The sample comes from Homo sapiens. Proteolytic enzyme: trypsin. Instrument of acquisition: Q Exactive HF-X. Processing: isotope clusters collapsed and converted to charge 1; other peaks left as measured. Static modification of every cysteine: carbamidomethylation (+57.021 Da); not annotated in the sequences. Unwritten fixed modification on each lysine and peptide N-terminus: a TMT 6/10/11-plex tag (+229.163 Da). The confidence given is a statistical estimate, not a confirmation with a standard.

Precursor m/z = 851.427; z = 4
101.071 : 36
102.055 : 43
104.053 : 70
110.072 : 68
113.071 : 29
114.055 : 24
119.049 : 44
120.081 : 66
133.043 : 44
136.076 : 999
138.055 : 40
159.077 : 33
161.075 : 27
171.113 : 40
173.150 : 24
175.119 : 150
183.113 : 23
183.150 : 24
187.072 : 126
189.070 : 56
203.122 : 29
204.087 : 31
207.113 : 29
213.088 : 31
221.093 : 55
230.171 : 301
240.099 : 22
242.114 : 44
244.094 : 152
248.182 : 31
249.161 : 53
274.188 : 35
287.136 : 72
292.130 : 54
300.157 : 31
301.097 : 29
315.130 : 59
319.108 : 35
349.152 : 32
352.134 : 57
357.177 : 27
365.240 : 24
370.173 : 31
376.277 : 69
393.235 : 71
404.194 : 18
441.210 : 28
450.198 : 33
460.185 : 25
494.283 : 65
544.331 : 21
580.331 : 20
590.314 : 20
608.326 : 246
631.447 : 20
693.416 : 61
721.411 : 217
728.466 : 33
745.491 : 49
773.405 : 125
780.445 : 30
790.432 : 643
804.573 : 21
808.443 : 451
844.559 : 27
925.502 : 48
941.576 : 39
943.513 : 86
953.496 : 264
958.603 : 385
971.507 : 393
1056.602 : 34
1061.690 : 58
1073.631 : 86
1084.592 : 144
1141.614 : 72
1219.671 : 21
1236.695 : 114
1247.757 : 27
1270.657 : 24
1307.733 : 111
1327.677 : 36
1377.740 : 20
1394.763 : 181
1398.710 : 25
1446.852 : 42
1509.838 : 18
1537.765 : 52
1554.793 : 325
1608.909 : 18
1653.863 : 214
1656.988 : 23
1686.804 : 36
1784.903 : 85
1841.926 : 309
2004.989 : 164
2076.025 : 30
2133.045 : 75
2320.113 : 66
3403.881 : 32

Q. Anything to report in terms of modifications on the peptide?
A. Nope.

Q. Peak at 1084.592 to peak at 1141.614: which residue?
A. With a residue mass of 57.021, glycine (G) matches the gap of 57.022.

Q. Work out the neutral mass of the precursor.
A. Evaluating 4 × (m/z − 1.00728) gives 3401.679 Da.

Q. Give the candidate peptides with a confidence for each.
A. YTNLSYIGEGAYGMVCSAYDNVNKVR (0.99)

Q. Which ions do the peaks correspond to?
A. 102.055 imm. E, 104.053 imm. M, 133.043 imm. C(cam), 136.076 imm. Y, 159.077 int. SA, 161.075 int. GM-CO, 171.113 int. IG, 175.119 y1, 187.072 int. GE, 189.070 int. GM, 221.093 int. YG, 230.171 whole tag, 244.094 int. GEG, 274.188 y2, 292.130 int. GAY, 300.157 int. IGE, 301.097 int. CSA-H2O, 315.130 int. GEGA, 319.108 int. CSA, 349.152 int. GAYG, 352.134 int. YGM, 357.177 int. IGEG, 365.240 a1, 393.235 b1, 494.283 b2, 580.331 a3, 590.314 b3-H2O, 608.326 b3, 631.447 y3, 693.416 a4, 721.411 b4, 728.466 y4-NH3, 745.491 y4, 780.445 a5, 790.432 b5-H2O, 808.443 b5, 844.559 y5, 941.576 y6-NH3, 943.513 a6, 953.496 b6-H2O, 958.603 y6, 971.507 b6, 1056.602 y7-NH3, 1073.631 y7, 1084.592 b7, 1141.614 b8, 1219.671 y8-NH3, 1236.695 y8, 1270.657 b9, 1307.733 y9, 1327.677 b10, 1377.740 y10-NH3, 1394.763 y10, 1398.710 b11, 1537.765 y11-NH3, 1554.793 y11, 1653.863 y12, 1784.903 y13, 1841.926 y14, 2004.989 y15, 2076.025 y16, 2133.045 y17

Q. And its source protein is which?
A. Mitogen-activated protein kinase 1 (MAPK1, P28482), residues 25 to 50.

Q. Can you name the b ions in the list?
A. b1, b2, b3, b4, b5, b6, b7, b8, b9, b10 and b11.

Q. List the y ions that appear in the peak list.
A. y1, y2, y3, y4, y5, y6, y7, y8, y9, y10, y11, y12, y13, y14, y15, y16 and y17.